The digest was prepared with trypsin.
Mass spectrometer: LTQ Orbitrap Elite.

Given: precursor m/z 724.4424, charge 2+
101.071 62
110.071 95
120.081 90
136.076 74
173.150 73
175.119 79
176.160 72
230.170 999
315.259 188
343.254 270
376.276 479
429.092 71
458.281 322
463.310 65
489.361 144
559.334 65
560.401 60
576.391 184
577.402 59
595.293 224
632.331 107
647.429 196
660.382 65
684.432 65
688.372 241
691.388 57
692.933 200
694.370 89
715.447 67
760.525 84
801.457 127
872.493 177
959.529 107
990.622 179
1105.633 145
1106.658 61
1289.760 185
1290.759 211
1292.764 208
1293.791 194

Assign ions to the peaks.
y1+ +K(+229.16) 376.276
y2+ +L 489.361
y3+ +S 576.391
y4+ +A 647.429
y8+ 1105.633
b1+ +(+229.16)-I 343.254
b2+ +D 458.281
b3+ +T 559.334
b4+ +E 688.372
b5+ +I 801.457
b6+ +A 872.493
b7+ +S 959.529
a1+ 315.259
a4+ 660.382
tag ion 230.170

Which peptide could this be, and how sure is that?
(+229.16)-IDTEIASLK(+229.16)
Conf.: very high, 99%